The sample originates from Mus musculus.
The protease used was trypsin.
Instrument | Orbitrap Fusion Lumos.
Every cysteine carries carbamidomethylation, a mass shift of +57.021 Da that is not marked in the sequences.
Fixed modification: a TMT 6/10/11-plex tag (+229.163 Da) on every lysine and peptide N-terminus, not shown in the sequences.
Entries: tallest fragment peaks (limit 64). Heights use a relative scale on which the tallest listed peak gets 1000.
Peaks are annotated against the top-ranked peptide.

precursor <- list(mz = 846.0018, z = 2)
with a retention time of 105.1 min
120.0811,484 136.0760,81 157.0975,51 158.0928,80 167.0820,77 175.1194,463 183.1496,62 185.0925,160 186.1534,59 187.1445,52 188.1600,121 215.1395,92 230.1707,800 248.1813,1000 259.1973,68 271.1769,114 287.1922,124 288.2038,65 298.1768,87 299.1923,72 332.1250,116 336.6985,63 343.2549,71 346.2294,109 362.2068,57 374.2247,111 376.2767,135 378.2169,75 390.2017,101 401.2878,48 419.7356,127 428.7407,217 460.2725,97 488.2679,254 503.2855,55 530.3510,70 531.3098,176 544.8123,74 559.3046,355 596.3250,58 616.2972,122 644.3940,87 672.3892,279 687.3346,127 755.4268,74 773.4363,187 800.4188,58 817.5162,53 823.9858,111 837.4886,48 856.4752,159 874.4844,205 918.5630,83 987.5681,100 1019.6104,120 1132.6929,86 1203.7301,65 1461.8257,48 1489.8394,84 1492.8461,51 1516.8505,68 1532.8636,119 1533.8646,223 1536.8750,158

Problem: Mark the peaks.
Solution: y1-NH3 at 158.0928, y1 at 175.1194, tag ion at 230.1707, a1 at 259.1973, y2-NH3 at 271.1769, b1 at 287.1922, y2 at 288.2038, a2 at 346.2294, b2 at 374.2247, y3 at 401.2878, a3 at 460.2725, b3 at 488.2679, a4 at 531.3098, b4 at 559.3046, a5 at 644.3940, b5 at 672.3892, b6-H2O at 755.4268, b6 at 773.4363, y7 at 817.5162, precursor-NH3^2 at 837.4886, b7-H2O at 856.4752, b7 at 874.4844, y8 at 918.5630, b8 at 987.5681, y9 at 1019.6104, y10 at 1132.6929, y11 at 1203.7301

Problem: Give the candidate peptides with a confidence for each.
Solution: GSNALTTLTTTILR, near certain, 99%